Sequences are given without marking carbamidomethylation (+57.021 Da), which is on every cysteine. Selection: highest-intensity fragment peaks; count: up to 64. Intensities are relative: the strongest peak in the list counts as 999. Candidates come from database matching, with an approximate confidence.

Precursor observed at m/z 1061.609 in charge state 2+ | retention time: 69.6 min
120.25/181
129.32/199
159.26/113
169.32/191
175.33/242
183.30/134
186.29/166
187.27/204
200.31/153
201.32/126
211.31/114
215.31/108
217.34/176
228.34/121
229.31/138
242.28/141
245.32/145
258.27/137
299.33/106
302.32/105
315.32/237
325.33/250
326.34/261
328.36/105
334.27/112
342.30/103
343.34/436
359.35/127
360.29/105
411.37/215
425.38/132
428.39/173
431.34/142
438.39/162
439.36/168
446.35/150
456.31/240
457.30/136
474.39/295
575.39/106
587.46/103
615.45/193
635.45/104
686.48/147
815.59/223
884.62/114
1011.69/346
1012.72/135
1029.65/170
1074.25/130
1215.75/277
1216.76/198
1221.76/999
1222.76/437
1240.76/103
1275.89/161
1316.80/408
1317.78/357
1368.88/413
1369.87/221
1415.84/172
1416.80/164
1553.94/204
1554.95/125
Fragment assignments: 120.25 -> Imm-F | 175.33 -> y1 | 200.31 -> a2 | 211.31 -> b2-NH3 | 228.34 -> b2 | 315.32 -> a3 | 325.33 -> b3-H2O | 326.34 -> b3-NH3 | 343.34 -> b3 | 359.35 -> y3-H2O | 428.39 -> a4 | 438.39 -> b4-H2O | 439.36 -> b4-NH3 | 456.31 -> b4 | 474.39 -> y4 | 587.46 -> y5 | 686.48 -> y6 | 815.59 -> y7 | 884.62 -> b8-NH3 | 1011.69 -> y9 | 1012.72 -> y9 isotope | 1221.76 -> y11 | 1222.76 -> y11 isotope | 1368.88 -> y12 | 1369.87 -> y12 isotope | 1553.94 -> y14 | 1554.95 -> y14 isotope
Peptide candidates:
  QVDILGKFPLPVEVIPMAR, 99%
PTMs: none | Monoisotopic mass: 2121.2020 Da | Bond coverage: 12 of 18 | From protein: Ribose-5-phosphate isomerase A (rpiA, P0A7Z2) | Residues: 122-140 | Precursor neutral mass: 2121.203 Da

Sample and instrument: Sampled organism(s): Escherichia coli. The sample: material: cell pellet; medium: Mueller-Hinton II broth; time: overnight culture. The enzyme used for digestion was trypsin. Spectra were recorded on Orbitrap Fusion Lumos using HCD fragmentation. Fragment masses are of low resolution, good to about 0.5 m/z.